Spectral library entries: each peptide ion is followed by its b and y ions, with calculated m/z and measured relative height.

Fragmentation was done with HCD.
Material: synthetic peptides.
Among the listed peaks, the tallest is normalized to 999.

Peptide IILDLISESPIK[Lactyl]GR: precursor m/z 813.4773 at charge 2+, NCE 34
[945.50,999] (y8)
[1058.58,575] (y9)
[455.29,481] (b4)
[227.18,475] (b2)
[175.12,370] (y1)
[729.43,356] (y6)
[1286.70,264] (y11)
[858.47,255] (y7)
[642.39,248] (y5)
[1399.78,226] (y12)
[1171.67,176] (y10)
[568.37,102] (b5)
[232.14,88] (y2)
[432.26,56] (y3)
[340.26,48] (b3)

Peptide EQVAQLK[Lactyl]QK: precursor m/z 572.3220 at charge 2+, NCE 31
[787.47,999] (y6)
[258.11,570] (b2)
[886.54,462] (y7)
[475.29,390] (y3)
[588.37,386] (y4)
[716.43,312] (y5)
[147.11,232] (y1)
[275.17,209] (y2)
[357.18,139] (b3)
[394.24,94] (y6 2+)
[428.21,35] (b4)
[358.72,27] (y5 2+)
[669.36,19] (b6)
[443.77,14] (y7 2+)
[556.27,5] (b5)
[1014.59,3] (y8)
[869.47,2] (b7)

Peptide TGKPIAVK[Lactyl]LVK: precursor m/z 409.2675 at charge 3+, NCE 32
[147.11,999] (y1)
[559.38,859] (y4)
[658.45,637] (y5)
[568.35,590] (b6)
[246.18,515] (y2)
[359.27,374] (y3)
[729.49,250] (y6)
[159.08,217] (b2)
[470.32,212] (y8 2+)
[939.62,182] (y8)
[497.31,180] (b5)
[562.87,150] (y10 2+)
[667.41,119] (b7)
[249.16,115] (b5 2+)
[384.22,96] (b4)
[287.17,92] (b3)
[534.36,88] (y9 2+)
[329.73,85] (y5 2+)
[867.53,67] (b8)
[284.68,66] (b6 2+)
[842.57,61] (y7)
[980.61,54] (b9)
[540.34,51] (b10 2+)
[434.27,35] (b8 2+)
[280.19,33] (y4 2+)
[180.14,9] (y3 2+)

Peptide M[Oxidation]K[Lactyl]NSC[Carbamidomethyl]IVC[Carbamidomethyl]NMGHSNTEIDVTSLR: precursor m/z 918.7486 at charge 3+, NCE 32
[348.16,999] (b2)
[575.35,624] (y5)
[1234.63,364] (y11)
[175.12,354] (y1)
[690.38,333] (y6)
[1204.04,318] (y21 2+)
[462.20,306] (b3)
[1147.60,292] (y10)
[686.35,282] (y12 2+)
[476.28,261] (y4)
[375.24,249] (y3)
[1428.71,217] (y13)
[803.46,173] (y7)
[780.38,160] (y14 2+)
[837.40,156] (y15 2+)
[549.23,132] (b4)
[932.50,129] (y8)
[1033.55,129] (y9)
[1371.69,110] (y12)
[1673.79,88] (y15)
[288.20,88] (y2)
[1559.75,69] (y14)
[714.86,62] (y13 2+)
[1032.93,54] (b17 2+)
[1234.02,36] (b21 2+)
[921.42,17] (b7)
[288.18,15] (y5 2+)
[541.23,11] (b8 2+)
[966.95,9] (y17 2+)